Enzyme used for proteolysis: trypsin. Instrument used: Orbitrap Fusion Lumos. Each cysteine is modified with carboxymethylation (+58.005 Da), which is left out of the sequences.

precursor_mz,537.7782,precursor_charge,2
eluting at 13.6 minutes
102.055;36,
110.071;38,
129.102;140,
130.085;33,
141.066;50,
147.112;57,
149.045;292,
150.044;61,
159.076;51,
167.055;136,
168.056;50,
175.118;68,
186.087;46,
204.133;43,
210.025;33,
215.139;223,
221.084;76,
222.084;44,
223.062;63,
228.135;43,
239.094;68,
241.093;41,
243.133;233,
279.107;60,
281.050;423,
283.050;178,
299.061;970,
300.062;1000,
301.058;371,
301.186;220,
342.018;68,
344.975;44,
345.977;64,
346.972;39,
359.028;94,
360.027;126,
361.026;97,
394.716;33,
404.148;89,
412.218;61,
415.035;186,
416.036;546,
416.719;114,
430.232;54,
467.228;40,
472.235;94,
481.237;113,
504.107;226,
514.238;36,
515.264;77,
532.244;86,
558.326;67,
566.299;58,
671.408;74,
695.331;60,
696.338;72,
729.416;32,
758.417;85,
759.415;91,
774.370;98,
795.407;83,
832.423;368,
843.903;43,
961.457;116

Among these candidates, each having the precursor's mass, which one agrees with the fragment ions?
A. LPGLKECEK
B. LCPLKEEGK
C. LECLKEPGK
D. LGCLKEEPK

Choose C, LECLKEPGK. Match counts for b and y ions: 3 for A, 4 for B, 13 for C and 3 for D.

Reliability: 0.99
Explained peaks:
ion	m/z
y1+	147.112
y2+	204.133
y3+	301.186
y4+	430.232
y5+	558.326
y6+	671.408
y7+	832.423
y7++	416.719
y8+	961.457
y8++	481.237
b2+	243.133
b3+	404.148
b6+	774.370
y1-H2O+	129.102
y1-NH3+	130.085
y4-H2O+	412.218
y8-H2O++	472.235
a2+	215.139
ECLK internal	532.244
imm. E	102.055